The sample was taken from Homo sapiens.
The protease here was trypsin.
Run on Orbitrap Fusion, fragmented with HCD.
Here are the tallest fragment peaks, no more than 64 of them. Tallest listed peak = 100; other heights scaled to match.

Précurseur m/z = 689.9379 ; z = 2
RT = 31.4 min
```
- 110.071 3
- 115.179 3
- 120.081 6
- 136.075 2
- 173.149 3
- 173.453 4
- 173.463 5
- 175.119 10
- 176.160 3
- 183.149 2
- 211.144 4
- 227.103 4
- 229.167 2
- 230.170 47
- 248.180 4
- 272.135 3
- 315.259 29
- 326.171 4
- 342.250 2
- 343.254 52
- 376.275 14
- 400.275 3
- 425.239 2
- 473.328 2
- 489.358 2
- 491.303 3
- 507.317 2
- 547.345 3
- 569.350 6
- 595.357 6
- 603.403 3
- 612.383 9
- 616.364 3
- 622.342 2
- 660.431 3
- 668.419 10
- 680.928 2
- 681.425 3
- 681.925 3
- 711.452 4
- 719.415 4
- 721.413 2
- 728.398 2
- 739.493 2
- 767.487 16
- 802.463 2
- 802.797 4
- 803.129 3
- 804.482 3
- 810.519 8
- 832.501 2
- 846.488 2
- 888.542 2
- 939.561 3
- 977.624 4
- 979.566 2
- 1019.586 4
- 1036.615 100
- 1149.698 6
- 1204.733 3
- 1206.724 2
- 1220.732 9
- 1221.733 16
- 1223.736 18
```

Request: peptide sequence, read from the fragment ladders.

For the precursor at m/z 689.9379 in charge state 2+, the neutral mass is 1377.861 Da.

Take water plus a proton (19.018) as the start and read the y series from the C-terminus:
y1 175.119: +156.101 = R
y ion 612.383: +437.264 = a stretch of undetermined residues
y ion 711.452: +99.069 = V
y ion 810.519: +99.067 = V
y ion 939.561: +129.042 = E
y ion 1036.615: +97.054 = P
The last y ion falls 342.25 short of MH+, which corresponds to L/I with the terminal +229.16

From the N-terminus, the b series, with one proton (1.007) as its origin:
b1 343.254: +342.247 = L/I with the terminal +229.16
b3 569.350: +226.096 = a gap (could be E + P, in either order)
b4 668.419: +99.069 = V
b5 767.487: +99.068 = V
b7 977.624: +210.137 = a gap (could be L/I + P, in either order)
Delta (MH+ - H2O - last b): 383.23 = a stretch of undetermined residues

Joining the ladders at b 977.624 and y 175.119: 227.13 = a gap (could be A + R, or L/I + N, or Q + V, in either order)

That gives (+229.16)-LPEVV(210.137 Da)(227.13 Da)R; these steps do not settle the rest. Mass does not tell L from I, so L stands for either.

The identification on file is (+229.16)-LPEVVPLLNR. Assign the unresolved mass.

Gap 210.137 -> PL (210.137)
Gap 227.13 -> LN (227.127)
The peptide's calculated mass is 1377.855 Da.

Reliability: 99%
Peak identities:
- 175.119: y1
- 183.149: int(PL-28)
- 211.144: int(PL)
- 227.103: int(PE)
- 230.170: whole tag
- 272.135: y2-17
- 315.259: a1
- 326.171: int(PEV)
- 343.254: b1
- 425.239: int(PEVV)
- 569.350: b3
- 595.357: y5-17
- 612.383: y5
- 668.419: b4
- 680.928: p-18(2+)
- 681.425: p-17(2+)
- 681.925: p-17(2+) isotope
- 711.452: y6
- 739.493: a5
- 767.487: b5
- 810.519: y7
- 939.561: y8
- 977.624: b7
- 1019.586: y9-17
- 1036.615: y9